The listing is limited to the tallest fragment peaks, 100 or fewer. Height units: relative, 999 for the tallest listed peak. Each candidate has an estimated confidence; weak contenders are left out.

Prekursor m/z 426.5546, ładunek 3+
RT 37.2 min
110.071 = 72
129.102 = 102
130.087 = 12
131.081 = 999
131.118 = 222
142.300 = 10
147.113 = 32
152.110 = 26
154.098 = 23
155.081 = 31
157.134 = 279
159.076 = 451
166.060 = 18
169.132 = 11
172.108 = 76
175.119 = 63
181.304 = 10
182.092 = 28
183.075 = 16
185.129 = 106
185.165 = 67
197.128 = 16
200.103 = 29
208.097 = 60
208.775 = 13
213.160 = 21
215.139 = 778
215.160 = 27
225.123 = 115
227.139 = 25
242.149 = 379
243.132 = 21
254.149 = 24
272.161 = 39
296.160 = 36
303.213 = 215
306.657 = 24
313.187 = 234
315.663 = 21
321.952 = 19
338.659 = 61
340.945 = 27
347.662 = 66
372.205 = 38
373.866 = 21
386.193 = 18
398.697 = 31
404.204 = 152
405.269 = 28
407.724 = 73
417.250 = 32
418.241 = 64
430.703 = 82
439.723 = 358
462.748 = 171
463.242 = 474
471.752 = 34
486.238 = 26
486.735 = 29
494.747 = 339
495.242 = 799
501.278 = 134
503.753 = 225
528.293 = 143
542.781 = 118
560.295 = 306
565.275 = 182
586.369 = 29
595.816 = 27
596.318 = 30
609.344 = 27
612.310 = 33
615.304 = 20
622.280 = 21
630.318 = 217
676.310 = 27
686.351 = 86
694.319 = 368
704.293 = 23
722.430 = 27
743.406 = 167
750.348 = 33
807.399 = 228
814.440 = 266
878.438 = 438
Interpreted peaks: a2 131.081, y8-NH3++ 495.242, int. LE-CO 215.139, b2 159.076, y7 878.438, int. LQ 242.149, y5 694.319, y7++ 439.723, y8-H2O++ 494.747, y9++ 560.295, int. AL-CO 157.134, y7-CH4SO 814.440, int. ALQ 313.187, y6 807.399, y8++ 503.753, y5-CH4SO 630.318, y2 303.213, y4 565.275, y6-CH4SO 743.406, y6++ 404.204, y9-CH4SO++ 528.293, y4-CH4SO 501.278, int. LE-H2O 225.123, int. AL 185.129, y1-H2O 129.102, int. QA-CO 172.108, y7-CH4SO++ 407.724, y5++ 347.662, y3 418.241, y5-H2O++ 338.659, b3 272.161, y6-CH4SO++ 372.205, y8-CH4SO++ 471.752, y1 147.113, y10++ isotope 596.318, int. QA 200.103, y10++ 595.816, y5-H2O 676.310, y2++ 152.110, b3-H2O 254.149, y9+++ 373.866, int. LE 243.132, y5-CH4SO++ 315.663, y1-NH3 130.087
Interpretation: SALQALEM(+15.99)DRK, very high
Calculated monoisotopic mass: 1276.6445 Da
Mass error: -2.0 ppm
Intensity explained: 80%
From protein: Spliceosome associated factor 3, U4/U6 recycling protein (SART3, Q15020)
Species: Homo sapiens

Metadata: Sample from Homo sapiens. Digestion of the proteins employed trypsin. Precursor fragmentation: HCD.